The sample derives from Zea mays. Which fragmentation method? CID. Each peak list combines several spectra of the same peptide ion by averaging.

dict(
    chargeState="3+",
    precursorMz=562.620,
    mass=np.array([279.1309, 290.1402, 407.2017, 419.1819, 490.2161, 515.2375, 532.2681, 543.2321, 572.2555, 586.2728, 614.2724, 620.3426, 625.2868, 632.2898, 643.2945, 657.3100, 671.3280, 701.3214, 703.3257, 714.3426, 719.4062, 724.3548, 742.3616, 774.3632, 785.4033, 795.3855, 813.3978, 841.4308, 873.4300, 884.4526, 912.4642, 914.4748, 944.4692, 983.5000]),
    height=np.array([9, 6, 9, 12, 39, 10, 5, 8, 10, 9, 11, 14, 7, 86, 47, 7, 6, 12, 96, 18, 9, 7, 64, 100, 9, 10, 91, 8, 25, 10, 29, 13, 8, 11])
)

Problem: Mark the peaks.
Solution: 290.1402 y2 +DR; 419.1819 y3 +E; 490.2161 y4 +A; 632.2898 y6 +AA; 703.3257 y7 +A; 774.3632 y8 +A; 873.4300 y9 +V; 944.4692 y10 +A; 515.2375 b5; 586.2728 b6 +A; 643.2945 b7 +G; 742.3616 b8 +V; 813.3978 b9 +A; 407.2017 b9^2; 912.4642 b10 +V; 983.5000 b11 +A; 625.2868 b7-18; 724.3548 b8-18; 795.3855 b9-18; 785.4033 a9

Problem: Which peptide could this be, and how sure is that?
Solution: AKDEAAGVAVAAAAAEDR 99%

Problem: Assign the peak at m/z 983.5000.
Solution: The peak at m/z 983.5000 is the ion b11, which here means the first 11 residues (AKDEAAGVAVA), charge 1+.

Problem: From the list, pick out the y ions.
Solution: y2, y3, y4, y6, y7, y8, y9 and y10.

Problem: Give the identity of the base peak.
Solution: m/z 774.3632 = y8; the last 8 residues (AAAAAEDR), charge 1+.